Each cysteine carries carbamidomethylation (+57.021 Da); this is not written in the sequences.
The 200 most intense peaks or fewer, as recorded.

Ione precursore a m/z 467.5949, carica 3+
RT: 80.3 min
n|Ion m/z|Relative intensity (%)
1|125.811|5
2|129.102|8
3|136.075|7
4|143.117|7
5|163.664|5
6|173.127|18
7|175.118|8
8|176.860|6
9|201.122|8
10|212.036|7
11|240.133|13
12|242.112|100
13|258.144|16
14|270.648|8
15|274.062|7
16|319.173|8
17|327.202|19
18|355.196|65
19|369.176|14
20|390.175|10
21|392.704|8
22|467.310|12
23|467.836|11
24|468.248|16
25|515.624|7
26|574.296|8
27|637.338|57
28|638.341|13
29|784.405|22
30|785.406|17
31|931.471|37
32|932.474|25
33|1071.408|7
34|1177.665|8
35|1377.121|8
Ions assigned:
175.118  y1
270.648  y4++
637.338  y5
319.173  y5++
784.405  y6
392.704  y6++
931.471  y7
201.122  b2
258.144  b3
240.133  b3-H2O
173.127  a2
638.341  y5 13C
785.406  y6 13C
932.474  y7 13C
Potential peptides:
1. LSGLVFFPHLDR, probability 99%
Modifications: none; Formula: C67H101N17O16; Theoretical neutral mass: 1399.7612 Da; Error: +1.2 ppm; Cleavages seen: 7 of 11; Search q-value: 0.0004; Source protein: Nuclease EXOG, mitochondrial (EXOG, Q9Y2C4); Position in protein: 275-286; Organism: Homo sapiens

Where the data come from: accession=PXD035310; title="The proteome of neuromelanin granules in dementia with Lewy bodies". Organism(s): Homo sapiens. Digest: trypsin. Acquired on Orbitrap Fusion Lumos with HCD.